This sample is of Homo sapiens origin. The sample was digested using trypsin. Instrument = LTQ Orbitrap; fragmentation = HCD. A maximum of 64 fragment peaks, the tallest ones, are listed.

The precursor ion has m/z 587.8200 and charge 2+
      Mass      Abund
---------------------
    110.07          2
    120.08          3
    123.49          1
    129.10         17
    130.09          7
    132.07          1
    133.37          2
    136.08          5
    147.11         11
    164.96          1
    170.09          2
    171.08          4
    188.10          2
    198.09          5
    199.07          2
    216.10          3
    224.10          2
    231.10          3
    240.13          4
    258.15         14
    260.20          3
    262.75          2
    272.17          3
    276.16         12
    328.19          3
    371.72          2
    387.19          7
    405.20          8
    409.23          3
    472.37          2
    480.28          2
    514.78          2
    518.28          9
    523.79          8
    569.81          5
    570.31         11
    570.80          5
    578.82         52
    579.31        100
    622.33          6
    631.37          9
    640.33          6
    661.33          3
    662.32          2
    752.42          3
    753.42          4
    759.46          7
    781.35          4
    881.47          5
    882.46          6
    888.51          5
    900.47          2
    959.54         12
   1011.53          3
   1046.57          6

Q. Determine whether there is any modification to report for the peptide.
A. No.

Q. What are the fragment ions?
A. 147.11 = y1 +K, 276.16 = y2 +E, 405.20 = y3 +E, 518.28 = y4 +I, 631.37 = y5 +L, 759.46 = y6 +K, 888.51 = y7 +E, 959.54 = y8 +A, 480.28 = y8(2+), 1046.57 = y9 +S, 523.79 = y9(2+), 216.10 = b2 +QS, 129.10 = y1-H2O, 130.09 = y1-NH3, 258.15 = y2-H2O, 387.19 = y3-H2O, 371.72 = y6-NH3(2+), 514.78 = y9-H2O(2+), 198.09 = b2-H2O, 199.07 = b2-NH3, 640.33 = b6-NH3, 881.47 = b8-H2O, 882.46 = b8-NH3, 188.10 = a2, 578.82 = prec-H2O(2+), 579.31 = prec-NH3(2+)

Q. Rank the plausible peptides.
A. {"QSAEKLIEEK": "secure"}

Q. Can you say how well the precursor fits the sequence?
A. Referenced to the computed m/z of 587.8193, the error is +1.1 ppm.

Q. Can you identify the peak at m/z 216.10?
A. m/z 216.10 represents b2, namely the first 2 residues (QS), charge 1+.

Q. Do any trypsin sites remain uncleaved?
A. The missed-cleavage count is 1, with no cut after K5.